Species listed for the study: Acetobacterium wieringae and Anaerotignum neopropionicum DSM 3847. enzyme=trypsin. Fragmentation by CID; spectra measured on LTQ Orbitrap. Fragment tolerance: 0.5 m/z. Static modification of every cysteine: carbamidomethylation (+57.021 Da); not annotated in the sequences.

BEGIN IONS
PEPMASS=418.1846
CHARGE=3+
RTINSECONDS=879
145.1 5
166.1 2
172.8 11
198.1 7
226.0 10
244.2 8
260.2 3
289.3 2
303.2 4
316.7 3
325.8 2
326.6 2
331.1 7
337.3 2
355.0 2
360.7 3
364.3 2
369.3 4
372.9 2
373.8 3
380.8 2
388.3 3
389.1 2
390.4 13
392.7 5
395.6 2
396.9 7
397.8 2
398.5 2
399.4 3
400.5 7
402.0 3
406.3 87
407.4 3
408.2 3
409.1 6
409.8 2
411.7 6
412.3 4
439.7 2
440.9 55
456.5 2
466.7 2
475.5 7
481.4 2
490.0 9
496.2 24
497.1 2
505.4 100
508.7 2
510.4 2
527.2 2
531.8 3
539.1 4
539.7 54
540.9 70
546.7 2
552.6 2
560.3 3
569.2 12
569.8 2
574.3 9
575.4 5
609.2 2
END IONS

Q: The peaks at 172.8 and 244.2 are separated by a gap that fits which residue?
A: The spacing comes out at 71.4. That corresponds to alanine (A), residue mass 71.0.

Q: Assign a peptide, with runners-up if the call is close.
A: DGAETM[+15.9949]WDRR (0.99)

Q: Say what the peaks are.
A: 331.1 y2, 390.4 y5²⁺, 440.9 y6²⁺, 505.4 y7²⁺, 540.9 y8²⁺, 569.2 y9²⁺, 172.8 b2, 244.2 b3, 539.7 b9²⁺, 496.2 y7-H2O²⁺, 226.0 b3-H2O

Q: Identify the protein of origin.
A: Carbon monoxide dehydrogenase (cooS, A0ABY6HEK5, Acetobacterium wieringae), residues 22 to 31 (other genes whose proteins hold it: 1).